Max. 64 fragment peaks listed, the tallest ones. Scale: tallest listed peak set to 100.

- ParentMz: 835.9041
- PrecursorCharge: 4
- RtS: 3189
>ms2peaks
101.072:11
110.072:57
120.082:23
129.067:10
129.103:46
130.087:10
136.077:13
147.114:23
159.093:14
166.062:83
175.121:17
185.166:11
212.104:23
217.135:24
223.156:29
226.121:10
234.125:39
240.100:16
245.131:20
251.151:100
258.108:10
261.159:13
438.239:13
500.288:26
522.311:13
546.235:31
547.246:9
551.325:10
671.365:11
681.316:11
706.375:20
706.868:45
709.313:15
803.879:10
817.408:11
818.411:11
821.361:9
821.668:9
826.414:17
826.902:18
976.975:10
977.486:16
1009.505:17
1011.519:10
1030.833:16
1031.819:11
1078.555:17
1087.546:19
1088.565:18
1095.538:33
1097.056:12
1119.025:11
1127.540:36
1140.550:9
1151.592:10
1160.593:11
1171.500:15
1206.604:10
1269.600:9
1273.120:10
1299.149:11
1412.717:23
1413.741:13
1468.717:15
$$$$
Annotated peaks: 175.121 y_1 +R, 522.311 y_4 +SIF, 1011.519 y_8, 1140.550 y_9 +E, 1269.600 y_10 +E, 1468.717 y_12 +AQ, 976.975 y_16²⁺, 1127.540 y_19²⁺ +PGM[Oxidation], 1273.120 y_21²⁺ +YK, 1030.833 y_25³⁺, 251.151 b_2 +IH, 1087.546 b_8, 1095.538 y_19-CH4SO²⁺, 1119.025 y_19-NH3²⁺, 223.156 a_2, 101.072 imm Q, 110.072 imm H, 120.082 imm F, 136.077 imm Y, 159.093 imm W
Top hit: IHPFWDYKPGM[Oxidation]PHLHAQEENNNFSIFR (0.90)
Mods: oxidation on M11; Chemical formula: C154H214N42O41S; Monoisotopic mass: 3339.5672 Da; Error: +6.0 ppm; Explained intensity: 36%; Bonds covered: 10 of 26; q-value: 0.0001; From protein: Small ribosomal subunit protein uS5m (MRPS5, P33759); Position in protein: 65-91; Measured neutral mass: 3339.587 Da

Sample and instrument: The origin of the sample is Saccharomyces cerevisiae. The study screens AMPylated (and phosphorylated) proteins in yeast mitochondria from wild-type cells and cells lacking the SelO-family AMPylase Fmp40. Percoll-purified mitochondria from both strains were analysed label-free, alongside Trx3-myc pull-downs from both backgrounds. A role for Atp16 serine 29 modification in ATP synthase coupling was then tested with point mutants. Enzyme used for proteolysis: trypsin. Fragmentation by HCD.